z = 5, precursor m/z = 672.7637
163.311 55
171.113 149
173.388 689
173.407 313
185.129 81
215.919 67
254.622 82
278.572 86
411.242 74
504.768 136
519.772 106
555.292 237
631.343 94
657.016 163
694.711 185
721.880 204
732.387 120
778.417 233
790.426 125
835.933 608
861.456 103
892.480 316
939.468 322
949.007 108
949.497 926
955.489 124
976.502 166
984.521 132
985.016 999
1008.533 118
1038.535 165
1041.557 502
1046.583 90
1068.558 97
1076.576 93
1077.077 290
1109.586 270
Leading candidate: GITFAGHPVSAAVALANLDIFERDQLLEHVR
Posterior probability: 0.60
Peak labels:
b2	171.113
y3	411.242
b11 2+	519.772
b12 2+	555.292
b14-H2O 2+	631.343
y15 2+	949.007
b10-H2O	949.497
y16 2+	984.521
b11	1038.535
y18 2+	1076.576
b12	1109.586

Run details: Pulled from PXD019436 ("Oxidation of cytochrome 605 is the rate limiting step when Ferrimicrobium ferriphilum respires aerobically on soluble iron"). Sample source (organism): Ferrimicrobium acidiphilum DSM 19497. Sample conditions: run type: fraction series; strain: DSM 19497; material: cells; fraction: basic reverse phase fraction 04. Enzyme: trypsin. The peptide ions were fragmented by HCD; the mass spectrometer was Orbitrap Fusion.